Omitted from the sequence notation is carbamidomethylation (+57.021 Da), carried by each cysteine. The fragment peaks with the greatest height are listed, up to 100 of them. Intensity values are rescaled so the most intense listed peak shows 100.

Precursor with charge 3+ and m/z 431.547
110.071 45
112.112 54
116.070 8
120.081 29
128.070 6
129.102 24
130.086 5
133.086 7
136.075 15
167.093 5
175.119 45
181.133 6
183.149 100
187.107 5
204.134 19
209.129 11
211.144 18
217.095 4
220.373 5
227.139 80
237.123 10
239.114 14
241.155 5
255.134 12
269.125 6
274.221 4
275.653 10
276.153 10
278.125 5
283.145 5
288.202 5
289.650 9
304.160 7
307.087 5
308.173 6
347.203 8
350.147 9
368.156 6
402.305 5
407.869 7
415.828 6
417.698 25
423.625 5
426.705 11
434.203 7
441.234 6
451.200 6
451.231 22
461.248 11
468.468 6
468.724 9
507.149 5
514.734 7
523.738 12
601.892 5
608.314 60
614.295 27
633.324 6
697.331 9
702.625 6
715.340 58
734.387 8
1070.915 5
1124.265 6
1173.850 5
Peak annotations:
110.071  H immonium
120.081  F immonium
136.075  Y immonium
175.119  y1
183.149  a2
211.144  b2
239.114  int(TH)
289.650  b5^2
304.160  y2
350.147  int(ETH-H2O)
368.156  int(ETH)
417.698  y6-H2O^2
426.705  y6^2
434.203  y3-NH3
441.234  b4
451.231  y3
614.295  y4
697.331  y5-H2O
715.340  y5
Suggested sequence: [+26.0157]-ALETHTYFER - 85%; else something unlisted - 15%
Modified residues: an acetaldehyde adduct on the N-terminus; Explained intensity: 48%; Backbone bonds with an ion: 7 of 9; Observed mass: 1291.619 Da; Residues whose order the peaks leave open: A1-L2, E3-T4

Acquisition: enzyme=trypsin. These spectra were measured on Q Exactive.